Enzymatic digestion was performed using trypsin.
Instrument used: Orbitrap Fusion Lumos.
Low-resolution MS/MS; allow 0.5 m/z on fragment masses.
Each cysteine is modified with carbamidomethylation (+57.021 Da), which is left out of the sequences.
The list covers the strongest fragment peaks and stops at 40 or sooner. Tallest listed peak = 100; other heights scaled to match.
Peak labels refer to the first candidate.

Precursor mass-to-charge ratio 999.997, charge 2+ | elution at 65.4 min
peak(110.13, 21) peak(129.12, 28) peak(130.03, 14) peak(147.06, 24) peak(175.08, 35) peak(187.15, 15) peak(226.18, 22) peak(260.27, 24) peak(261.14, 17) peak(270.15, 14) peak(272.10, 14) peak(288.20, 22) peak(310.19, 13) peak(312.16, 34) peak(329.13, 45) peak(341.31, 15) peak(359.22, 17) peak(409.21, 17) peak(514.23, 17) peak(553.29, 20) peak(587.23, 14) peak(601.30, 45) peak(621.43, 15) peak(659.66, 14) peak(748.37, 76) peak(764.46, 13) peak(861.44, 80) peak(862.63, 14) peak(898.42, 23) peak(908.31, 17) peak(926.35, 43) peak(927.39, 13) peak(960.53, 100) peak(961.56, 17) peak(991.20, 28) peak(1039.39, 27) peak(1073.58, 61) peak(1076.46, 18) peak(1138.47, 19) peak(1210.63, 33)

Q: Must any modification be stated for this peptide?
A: No, none to report.

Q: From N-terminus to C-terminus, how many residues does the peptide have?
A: Number of residues: 19.

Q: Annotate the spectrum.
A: 175.08 is y1 +R; 329.13 is y3 +PG; 514.23 is y5 +GQ; 601.30 is y6 +S; 748.37 is y7 +F; 861.44 is y8 +I; 960.53 is y9 +V; 1073.58 is y10 +L; 1210.63 is y11 +H; 764.46 is y14++ +DTT; 587.23 is b6; 926.35 is b9 +TTH; 1039.39 is b10 +L; 1138.47 is b11 +V; 312.16 is y3-NH3; 908.31 is b9-H2O; 991.20 is precursor-H2O++; 110.13 is immonium H; 862.63 is y8 isotope; 927.39 is b9 isotope; 961.56 is y9 isotope

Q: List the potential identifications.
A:
* LGDGEDTTHLVIFSGQPGR (confidence 99%)